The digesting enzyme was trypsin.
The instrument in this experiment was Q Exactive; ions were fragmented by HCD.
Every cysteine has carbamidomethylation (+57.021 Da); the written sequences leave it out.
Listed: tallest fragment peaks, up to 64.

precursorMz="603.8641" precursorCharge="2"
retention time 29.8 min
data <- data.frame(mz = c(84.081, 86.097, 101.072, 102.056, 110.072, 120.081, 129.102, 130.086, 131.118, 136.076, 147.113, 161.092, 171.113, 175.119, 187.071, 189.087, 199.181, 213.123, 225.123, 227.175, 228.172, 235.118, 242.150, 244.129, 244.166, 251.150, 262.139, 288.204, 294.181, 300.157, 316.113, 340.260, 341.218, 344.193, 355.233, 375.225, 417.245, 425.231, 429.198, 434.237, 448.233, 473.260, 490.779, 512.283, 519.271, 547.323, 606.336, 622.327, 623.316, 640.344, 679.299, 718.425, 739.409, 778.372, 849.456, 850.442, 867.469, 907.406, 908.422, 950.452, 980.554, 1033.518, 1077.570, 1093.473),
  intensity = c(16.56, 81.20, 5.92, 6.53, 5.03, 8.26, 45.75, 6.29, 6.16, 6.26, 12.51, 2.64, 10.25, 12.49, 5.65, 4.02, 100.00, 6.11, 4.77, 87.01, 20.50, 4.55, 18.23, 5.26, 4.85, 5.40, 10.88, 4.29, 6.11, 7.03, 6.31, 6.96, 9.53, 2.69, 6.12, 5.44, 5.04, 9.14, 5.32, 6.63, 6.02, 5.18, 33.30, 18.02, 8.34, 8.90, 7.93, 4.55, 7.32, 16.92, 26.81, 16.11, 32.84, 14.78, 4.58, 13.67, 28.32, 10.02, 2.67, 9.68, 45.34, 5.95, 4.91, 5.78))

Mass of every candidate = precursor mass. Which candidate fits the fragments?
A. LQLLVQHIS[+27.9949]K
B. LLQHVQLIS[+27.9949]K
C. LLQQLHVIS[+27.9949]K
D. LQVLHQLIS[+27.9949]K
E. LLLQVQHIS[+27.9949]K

Candidate E: LLLQVQHIS[+27.9949]K.

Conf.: 90%
Fragment matches: 147.11 = y1; 262.14 = y2; 375.23 = y3; 512.28 = y4; 640.34 = y5; 739.41 = y6; 867.47 = y7; 434.24 = y7++; 980.55 = y8; 490.78 = y8++; 547.32 = y9++; 227.18 = b2; 340.26 = b3; 129.10 = y1-H2O; 130.09 = y1-NH3; 244.13 = y2-H2O; 622.33 = y5-H2O; 623.32 = y5-NH3; 849.46 = y7-H2O; 850.44 = y7-NH3; 425.23 = y7-H2O++; 199.18 = a2; 242.15 = internal-LQ; 251.15 = internal-HI; 341.22 = internal-LQV; 355.23 = internal-LLQ; 84.08 = imm(K-NH3); 86.10 = imm(L/I); 101.07 = imm(Q); 110.07 = imm(H)